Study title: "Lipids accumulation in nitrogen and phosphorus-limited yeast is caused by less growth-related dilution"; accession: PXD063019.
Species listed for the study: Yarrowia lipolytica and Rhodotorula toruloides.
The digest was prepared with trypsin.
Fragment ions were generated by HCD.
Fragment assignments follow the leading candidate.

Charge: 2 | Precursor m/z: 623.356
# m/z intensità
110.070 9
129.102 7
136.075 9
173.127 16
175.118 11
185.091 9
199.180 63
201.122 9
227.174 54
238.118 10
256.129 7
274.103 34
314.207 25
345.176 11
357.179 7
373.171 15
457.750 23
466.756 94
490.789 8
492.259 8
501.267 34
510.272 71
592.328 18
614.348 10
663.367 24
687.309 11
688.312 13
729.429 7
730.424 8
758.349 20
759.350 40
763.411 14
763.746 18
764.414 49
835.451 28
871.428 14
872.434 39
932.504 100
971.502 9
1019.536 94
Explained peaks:
129.102 → y1-H2O+
173.127 → LS-CO internal
185.091 → SP internal
199.180 → a2+
201.122 → LS internal
227.174 → b2+
238.118 → SPA-H2O internal
256.129 → SPA internal
314.207 → b3+
357.179 → SPAT internal
457.750 → y10-H2O++
466.756 → y10++
501.267 → y11-H2O++
510.272 → y11++
592.328 → y6+
614.348 → precursor-H2O++
663.367 → y7+
764.414 → y8+
835.451 → y9+
932.504 → y10+
1019.536 → y11+
Leading candidate: LLSPATASASLSK
Posterior probability: 0.99
Modifications: none
Monoisotopic mass: 1244.6976 Da
Backbone bonds with an ion: 6 of 12
Observed mass: 1244.697 Da
Cleavage: one end was not made by the enzyme